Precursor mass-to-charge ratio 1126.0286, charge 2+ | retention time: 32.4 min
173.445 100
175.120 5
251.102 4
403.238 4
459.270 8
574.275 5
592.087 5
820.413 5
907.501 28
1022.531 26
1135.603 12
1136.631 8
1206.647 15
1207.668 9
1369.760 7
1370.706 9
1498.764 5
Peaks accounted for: y1 = 175.120; y5 = 459.270; y9 = 907.501; y10 = 1022.531; y11 = 1135.603; y12 = 1206.647; y14 = 1498.764
Likeliest peptide: TASYNDTEYALN[+0.9840]SFTLGGGIR, fairly confident, 90%
PTMs: deamidation on N12 | Calculated monoisotopic mass: 2250.0441 Da | Explained intensity: 39% | Bond coverage: 7 of 20 | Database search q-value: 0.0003 | Protein match: Outer membrane protein transport protein, Ompp1/FadL/TodX family (HMPREF0397_0080, D5RA45) | Position in protein: 411-431 | Measured neutral mass: 2250.043 Da

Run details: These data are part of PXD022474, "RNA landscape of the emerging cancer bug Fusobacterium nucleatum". The sample comes from Fusobacterium nucleatum subsp. nucleatum ATCC 23726. Recorded for this sample: strain: ATCC 23726. Digestion of the proteins employed trypsin. Fragmentation by HCD; spectra measured on Orbitrap Fusion.